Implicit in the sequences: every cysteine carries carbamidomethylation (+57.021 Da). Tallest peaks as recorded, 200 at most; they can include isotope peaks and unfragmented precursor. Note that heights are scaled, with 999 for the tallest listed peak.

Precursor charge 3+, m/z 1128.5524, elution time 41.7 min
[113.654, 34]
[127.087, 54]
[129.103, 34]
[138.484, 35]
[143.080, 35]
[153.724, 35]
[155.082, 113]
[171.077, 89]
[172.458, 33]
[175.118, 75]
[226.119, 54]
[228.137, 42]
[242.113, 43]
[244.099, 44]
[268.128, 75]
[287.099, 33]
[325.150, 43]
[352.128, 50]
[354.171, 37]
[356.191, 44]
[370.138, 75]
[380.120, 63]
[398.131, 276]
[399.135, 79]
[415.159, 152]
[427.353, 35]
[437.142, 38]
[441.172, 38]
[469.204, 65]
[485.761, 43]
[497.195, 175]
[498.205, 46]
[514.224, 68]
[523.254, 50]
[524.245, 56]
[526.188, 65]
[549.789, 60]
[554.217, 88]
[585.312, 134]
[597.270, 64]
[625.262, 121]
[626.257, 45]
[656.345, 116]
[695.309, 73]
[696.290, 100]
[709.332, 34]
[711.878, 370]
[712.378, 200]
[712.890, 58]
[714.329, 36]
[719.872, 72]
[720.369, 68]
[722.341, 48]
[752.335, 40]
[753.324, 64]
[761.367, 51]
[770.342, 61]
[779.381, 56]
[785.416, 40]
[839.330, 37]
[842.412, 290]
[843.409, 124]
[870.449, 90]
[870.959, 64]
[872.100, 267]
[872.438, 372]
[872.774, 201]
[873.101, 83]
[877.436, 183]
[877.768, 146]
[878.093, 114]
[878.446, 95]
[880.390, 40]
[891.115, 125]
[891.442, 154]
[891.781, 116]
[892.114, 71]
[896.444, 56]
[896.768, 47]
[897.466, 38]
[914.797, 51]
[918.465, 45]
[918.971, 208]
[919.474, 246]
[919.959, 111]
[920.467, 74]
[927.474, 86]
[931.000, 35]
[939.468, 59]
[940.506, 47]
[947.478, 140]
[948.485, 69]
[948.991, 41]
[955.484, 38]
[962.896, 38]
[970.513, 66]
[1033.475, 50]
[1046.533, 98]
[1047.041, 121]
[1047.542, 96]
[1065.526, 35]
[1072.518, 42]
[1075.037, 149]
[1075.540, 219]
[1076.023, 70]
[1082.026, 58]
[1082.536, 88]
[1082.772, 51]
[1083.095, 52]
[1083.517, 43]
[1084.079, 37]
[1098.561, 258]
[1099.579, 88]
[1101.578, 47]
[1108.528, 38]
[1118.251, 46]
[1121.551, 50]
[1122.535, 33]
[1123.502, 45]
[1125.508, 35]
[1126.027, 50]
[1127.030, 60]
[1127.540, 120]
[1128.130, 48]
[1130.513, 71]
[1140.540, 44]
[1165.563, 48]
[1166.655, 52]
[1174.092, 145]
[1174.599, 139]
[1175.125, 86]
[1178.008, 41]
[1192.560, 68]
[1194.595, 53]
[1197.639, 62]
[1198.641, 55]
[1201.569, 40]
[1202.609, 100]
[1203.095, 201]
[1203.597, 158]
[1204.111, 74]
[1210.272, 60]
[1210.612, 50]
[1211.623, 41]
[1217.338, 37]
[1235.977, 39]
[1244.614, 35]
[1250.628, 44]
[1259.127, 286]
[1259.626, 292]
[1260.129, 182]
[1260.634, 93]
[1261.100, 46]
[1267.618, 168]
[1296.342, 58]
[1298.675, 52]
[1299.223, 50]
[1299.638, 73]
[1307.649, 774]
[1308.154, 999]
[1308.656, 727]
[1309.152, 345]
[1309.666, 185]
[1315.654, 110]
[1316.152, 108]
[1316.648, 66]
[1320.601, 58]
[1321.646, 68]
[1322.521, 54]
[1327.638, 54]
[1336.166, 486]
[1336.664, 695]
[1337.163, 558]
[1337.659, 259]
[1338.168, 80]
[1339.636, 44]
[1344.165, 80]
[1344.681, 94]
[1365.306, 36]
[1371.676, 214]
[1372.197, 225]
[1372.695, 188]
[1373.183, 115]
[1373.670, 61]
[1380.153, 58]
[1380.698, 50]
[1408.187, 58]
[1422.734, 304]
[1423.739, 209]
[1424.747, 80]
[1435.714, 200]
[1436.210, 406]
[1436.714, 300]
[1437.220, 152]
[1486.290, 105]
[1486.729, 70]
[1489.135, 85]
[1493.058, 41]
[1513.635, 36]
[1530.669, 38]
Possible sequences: {"GNDGAVGAAGPP[Oxidation]GPTGPTGPP[Oxidation]GFPGAVGAKGEAGPQGAR": 0.75, "anything else": 0.25}
Observed mass: 3382.635 Da
Peaks accounted for:
- y29(2+) M+1, 1308.154
- y29(2+), 1307.649
- y29(2+) M+2, 1308.656
- y30(2+) M+1, 1336.664
- y30(2+) M+2, 1337.163
- y30(2+), 1336.166
- y33(2+) M+1, 1436.210
- y16(2+), 711.878
- y29(2+) M+3, 1309.152
- y16, 1422.734
- y33(2+) M+2, 1436.714
- y28(2+) M+1, 1259.626
- y9, 842.412
- y28(2+), 1259.127
- b5-NH3, 398.131
- y30(2+) M+3, 1337.659
- y12, 1098.561
- y20(2+) M+1, 919.474
- y24(2+) M+1, 1075.540
- y31(2+), 1371.676
- y16 M+1, 1423.739
- y20(2+), 918.971
- y33(2+), 1435.714
- y16(2+) M+1, 712.378
- y28(2+) M+2, 1260.129
- b6-NH3, 497.195
- b5, 415.159
- y33(2+) M+3, 1437.220
- y24(2+), 1075.037
- y26(2+), 1174.092
- y21(2+), 947.478
- y26(2+) M+1, 1174.599
- y6, 585.312
- y9 M+1, 843.409
- b8-NH3, 625.262
- y23(2+) M+1, 1047.041
- y7, 656.345
- int GP, 155.082
- y27(2+), 1202.609
- b9-NH3, 696.290
- y23(2+), 1046.533
- y23(2+) M+2, 1047.542
- y28(2+) M+3, 1260.634
- y19(2+), 870.449
- int P[Oxidation]G, 171.077
- b7-NH3, 554.217
- y16 M+2, 1424.747
- b5-NH3 M+1, 399.135
- int GPP[Oxidation], 268.128
- y1, 175.118
- b9-H2O, 695.309
- b6, 514.224
- y10, 970.513
- b10-NH3, 753.324
- y13, 1197.639
- b10, 770.342
- y12(2+), 549.789
- y13 M+1, 1198.641
- int GP-CO, 127.087
- y30-NH3(2+), 1327.638
- int PQ, 226.119
- int PP[Oxidation]GPTG, 523.254
- y26-NH3(2+), 1165.563
- y28-NH3(2+), 1250.628
- int GPP[Oxidation]G, 325.150
- y10(2+), 485.761
- y17(2+), 785.416
- b10-H2O, 752.335
- b19-NH3, 1530.669
- int AA, 143.080
- prec-H2O(3+), 1122.535
- b3, 287.099

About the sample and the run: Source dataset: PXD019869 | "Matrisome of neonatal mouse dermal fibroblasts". The material is from Mus musculus. The study compares the protein composition of extracellular matrices deposited in vitro by neonatal mouse dermal fibroblasts from wild-type, Spag17 heterozygous and Spag17 knockout mice. Cell-derived matrices were decellularized and analysed by label-free LC-MS/MS proteomics. The digestion used trypsin. Measurements were performed with LTQ Orbitrap Velos as the instrument.